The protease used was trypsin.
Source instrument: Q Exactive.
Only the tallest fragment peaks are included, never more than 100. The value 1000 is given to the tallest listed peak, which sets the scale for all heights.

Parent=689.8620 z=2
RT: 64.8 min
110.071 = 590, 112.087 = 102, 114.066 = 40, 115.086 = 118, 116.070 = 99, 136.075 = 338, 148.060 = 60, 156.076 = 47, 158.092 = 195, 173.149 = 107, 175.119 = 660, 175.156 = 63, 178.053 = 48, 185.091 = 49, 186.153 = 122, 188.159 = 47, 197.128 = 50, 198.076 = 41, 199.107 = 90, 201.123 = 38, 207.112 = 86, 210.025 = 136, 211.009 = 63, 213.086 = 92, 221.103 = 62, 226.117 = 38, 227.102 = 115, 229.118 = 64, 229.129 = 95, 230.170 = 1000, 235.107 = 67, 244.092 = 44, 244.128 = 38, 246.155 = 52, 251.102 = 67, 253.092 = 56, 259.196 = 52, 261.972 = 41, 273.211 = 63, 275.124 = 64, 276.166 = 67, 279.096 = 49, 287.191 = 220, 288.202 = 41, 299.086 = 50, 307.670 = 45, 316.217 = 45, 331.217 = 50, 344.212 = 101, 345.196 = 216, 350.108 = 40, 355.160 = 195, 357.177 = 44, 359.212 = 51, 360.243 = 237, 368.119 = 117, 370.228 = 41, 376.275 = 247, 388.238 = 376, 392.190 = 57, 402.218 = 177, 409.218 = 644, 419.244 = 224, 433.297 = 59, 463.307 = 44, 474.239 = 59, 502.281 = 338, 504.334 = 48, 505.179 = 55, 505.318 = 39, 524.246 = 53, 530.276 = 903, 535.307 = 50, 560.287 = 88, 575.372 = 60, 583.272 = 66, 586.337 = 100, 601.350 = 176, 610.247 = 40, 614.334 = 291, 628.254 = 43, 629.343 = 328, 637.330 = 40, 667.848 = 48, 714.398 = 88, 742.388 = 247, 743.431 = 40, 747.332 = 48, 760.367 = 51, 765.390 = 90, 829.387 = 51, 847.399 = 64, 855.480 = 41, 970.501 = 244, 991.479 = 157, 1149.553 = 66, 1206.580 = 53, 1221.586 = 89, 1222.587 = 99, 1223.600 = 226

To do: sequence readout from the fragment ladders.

The precursor's neutral mass is 1377.709 Da, given m/z 689.8620 and charge 2+.

y ions read from the C-terminal end; the starting point is water plus a proton (19.018):
y1 175.119: +156.101 = R
y2 246.155: +71.036 = A
y3 409.218: +163.063 = Y
y4 524.246: +115.028 = D
y5 637.330: +113.084 = L/I
y6 765.390: +128.060 = Q
y8 991.479: +226.089 = possibly E + P (order not shown)
Remainder from the last y ion to MH+: 387.24 = possibly A + S, or G + T, after taking off the terminal +229.16 (order not shown)

b series (read from the N-terminus; start 1.007, a proton):
b1 287.191: +286.184 = G with the terminal +229.16
b2 388.238: +101.047 = T
b4 614.334: +226.096 = possibly E + P (order not shown)
b5 742.388: +128.054 = Q
b6 855.480: +113.092 = L/I
b7 970.501: +115.021 = D
Mass difference, last b ion to MH+ minus H2O: 390.21 = a stretch that the mass alone does not identify

Result: [TMT6plex]-GT{226.096}QLDYAR, incomplete where a mass is shown. I and L are not distinguished.

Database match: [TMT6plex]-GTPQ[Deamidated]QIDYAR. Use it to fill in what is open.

226.096: PQ[Deamidated], 226.095 by calculation
Total: 1377.709 Da calculated, 1377.709 Da from the precursor.

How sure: near certain, 98%
Fragment ions:
| m/z | ion |
|---|---|
| 175.12 | y1 |
| 246.16 | y2 |
| 409.22 | y3 |
| 524.25 | y4 |
| 637.33 | y5 |
| 765.39 | y6 |
| 991.48 | y8 |
| 287.19 | b1 |
| 388.24 | b2 |
| 614.33 | b4 |
| 742.39 | b5 |
| 855.48 | b6 |
| 970.50 | b7 |
| 158.09 | y1-NH3 |
| 229.13 | y2-NH3 |
| 392.19 | y3-NH3 |
| 370.23 | b2-H2O |
| 259.20 | a1 |
| 360.24 | a2 |
| 586.34 | a4 |
| 714.40 | a5 |
| 355.16 | PQ[Deamidated]Q internal |
| 357.18 | QID internal |
| 583.27 | PQ[Deamidated]QID internal |
| 112.09 | imm(R-NH3) |
| 136.08 | imm(Y) |
| 230.17 | cleaved tag |